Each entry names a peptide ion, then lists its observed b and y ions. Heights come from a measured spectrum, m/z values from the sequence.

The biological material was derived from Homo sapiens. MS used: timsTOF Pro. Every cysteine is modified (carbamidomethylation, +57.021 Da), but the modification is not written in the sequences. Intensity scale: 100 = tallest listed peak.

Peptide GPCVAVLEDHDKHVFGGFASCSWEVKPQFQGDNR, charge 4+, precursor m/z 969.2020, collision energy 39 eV
289.162 / 70 (y2), 315.112 / 37 (b3), 414.181 / 58 (b4), 461.210 / 31 (y4), 481.228 / 43 (y8++), 485.218 / 100 (b5), 545.275 / 100 (y9++), 584.286 / 26 (b6)
594.810 / 40 (y10++), 659.331 / 79 (y11++), 697.370 / 25 (b7), 729.843 / 64 (b13++), 736.337 / 64 (y6), 752.371 / 40 (y12++), 779.378 / 54 (b14++), 795.887 / 46 (y13++)
852.912 / 31 (b15++), 909.933 / 70 (b17++), 961.449 / 47 (y8), 1056.981 / 37 (y18++), 1062.502 / 28 (b20++), 1085.492 / 73 (y19++), 1159.026 / 49 (y20++), 1193.526 / 30 (b11)
1208.561 / 78 (y21++)

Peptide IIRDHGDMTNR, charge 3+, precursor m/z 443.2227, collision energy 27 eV
383.277 / 12 (b3), 390.210 / 58 (y3), 415.682 / 27 (y7++), 498.303 / 54 (b4), 521.250 / 100 (y4), 551.246 / 89 (y9++), 607.788 / 58 (y10++), 635.362 / 28 (b5)
636.277 / 10 (y5)

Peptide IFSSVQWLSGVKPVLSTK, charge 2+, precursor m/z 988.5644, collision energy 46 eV
248.160 / 44 (y2), 335.193 / 15 (y3), 435.224 / 31 (b4), 448.277 / 72 (y4), 534.292 / 38 (b5), 547.345 / 32 (y5), 644.398 / 76 (y6), 662.351 / 100 (b6)
772.493 / 55 (y7), 848.430 / 28 (b7), 871.561 / 14 (y8), 928.583 / 73 (y9), 961.514 / 55 (b8), 1015.615 / 69 (y10), 1048.546 / 70 (b9), 1128.699 / 15 (y11)
1204.636 / 38 (b11), 1314.778 / 52 (y12), 1442.837 / 18 (y13)

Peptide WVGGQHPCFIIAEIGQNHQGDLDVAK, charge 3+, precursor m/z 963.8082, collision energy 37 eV
218.150 / 82 (y2), 317.218 / 67 (y3), 432.245 / 38 (y4), 491.751 / 64 (y9++), 535.237 / 76 (b9++), 545.329 / 37 (y5), 548.773 / 100 (y10++), 591.779 / 45 (b10++)
612.802 / 28 (y11++), 641.313 / 67 (y12++), 665.315 / 51 (b6), 697.855 / 74 (y13++), 717.378 / 15 (y7), 748.361 / 46 (b13++), 762.368 / 27 (b7), 804.903 / 53 (b14++)
833.414 / 53 (b15++), 845.436 / 88 (y8), 910.979 / 54 (y17++), 1022.994 / 15 (b18++), 1064.528 / 64 (y19++), 1096.538 / 51 (y10), 1113.055 / 54 (y20++), 1181.584 / 87 (y21++)
1281.618 / 73 (y12), 1287.103 / 13 (b23++), 1336.637 / 44 (b24++)